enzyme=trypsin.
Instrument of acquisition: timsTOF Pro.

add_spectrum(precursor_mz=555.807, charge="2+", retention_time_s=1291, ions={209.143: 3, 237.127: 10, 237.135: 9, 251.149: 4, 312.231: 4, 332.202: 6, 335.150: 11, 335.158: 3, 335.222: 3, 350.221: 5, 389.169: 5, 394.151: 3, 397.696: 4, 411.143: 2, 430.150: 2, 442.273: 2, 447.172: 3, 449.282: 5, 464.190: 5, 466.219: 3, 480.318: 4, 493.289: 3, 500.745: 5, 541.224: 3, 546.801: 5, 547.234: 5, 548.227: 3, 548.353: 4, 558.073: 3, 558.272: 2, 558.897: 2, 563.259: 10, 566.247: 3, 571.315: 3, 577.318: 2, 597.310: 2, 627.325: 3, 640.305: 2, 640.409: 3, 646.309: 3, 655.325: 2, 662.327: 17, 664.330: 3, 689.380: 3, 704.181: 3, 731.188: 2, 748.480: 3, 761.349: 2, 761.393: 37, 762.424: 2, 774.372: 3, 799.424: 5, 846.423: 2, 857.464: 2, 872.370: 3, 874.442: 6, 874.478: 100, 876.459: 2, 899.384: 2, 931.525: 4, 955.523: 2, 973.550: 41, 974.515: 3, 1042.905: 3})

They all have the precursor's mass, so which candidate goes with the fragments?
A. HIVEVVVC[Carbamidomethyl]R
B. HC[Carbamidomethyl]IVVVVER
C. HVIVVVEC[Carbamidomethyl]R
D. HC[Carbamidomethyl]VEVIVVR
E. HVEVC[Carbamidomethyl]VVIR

Final answer: C, HVIVVVEC[Carbamidomethyl]R.

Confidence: 99%
Labelled peaks:
- y7, 874.478
- y8, 973.550
- y6, 761.393
- y5, 662.327
- y2, 335.150
- y4, 563.259
- b2, 237.135
- b3-H2O, 332.202
- y3, 464.190
- b3, 350.221
- precursor-H2O++, 546.801
- b4, 449.282
- b5, 548.353
- y3-NH3, 447.172
- a2, 209.143
- y8-H2O, 955.523
- y7-NH3, 857.464